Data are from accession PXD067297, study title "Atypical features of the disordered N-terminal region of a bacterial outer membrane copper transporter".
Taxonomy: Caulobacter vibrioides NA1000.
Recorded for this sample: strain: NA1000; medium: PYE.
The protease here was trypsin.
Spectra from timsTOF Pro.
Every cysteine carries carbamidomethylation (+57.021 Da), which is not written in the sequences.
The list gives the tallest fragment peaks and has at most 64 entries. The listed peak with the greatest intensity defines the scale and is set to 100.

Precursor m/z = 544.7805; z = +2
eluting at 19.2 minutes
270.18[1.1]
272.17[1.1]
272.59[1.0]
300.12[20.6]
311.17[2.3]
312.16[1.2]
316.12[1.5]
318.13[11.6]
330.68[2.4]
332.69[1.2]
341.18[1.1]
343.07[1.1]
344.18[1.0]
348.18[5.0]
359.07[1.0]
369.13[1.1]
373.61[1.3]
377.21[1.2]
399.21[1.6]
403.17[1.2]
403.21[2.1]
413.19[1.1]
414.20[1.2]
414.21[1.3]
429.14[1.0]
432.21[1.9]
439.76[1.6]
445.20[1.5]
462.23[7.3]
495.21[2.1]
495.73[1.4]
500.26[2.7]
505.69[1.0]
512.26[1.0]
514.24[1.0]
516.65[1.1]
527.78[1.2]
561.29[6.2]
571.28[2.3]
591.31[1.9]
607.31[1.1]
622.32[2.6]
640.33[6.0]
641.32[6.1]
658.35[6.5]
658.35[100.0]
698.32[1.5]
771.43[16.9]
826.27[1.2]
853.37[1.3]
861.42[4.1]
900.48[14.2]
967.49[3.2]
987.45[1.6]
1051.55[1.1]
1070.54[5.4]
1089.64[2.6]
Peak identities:
300.12 b3-H2O
311.17 int PVN
316.12 int NSN
318.13 b3
344.18 int TEL
348.18 y3
377.21 y7-H2O++
413.19 b4-H2O
445.20 y4-NH3
462.23 y4
561.29 y5
640.33 y6-H2O
641.32 y6-NH3
658.35 y6
771.43 y7
900.48 y8
Top candidate: STELPVNSNK
Assignment confidence: 99%
Chemical formula: C45H77N13O18
Calculated monoisotopic mass: 1087.5510 Da
Precursor mass error: -4.1 ppm
Matched intensity: 73%
Backbone bonds with an ion: 6 of 9
Protein: Glutamine synthetase (glnA, A0A0H3C9D7)
Position in protein: 155-164
Observed mass: 1087.546 Da
Peptide ends: one end was not made by the enzyme
Order not shown by the fragments: S1-T2, S8-K10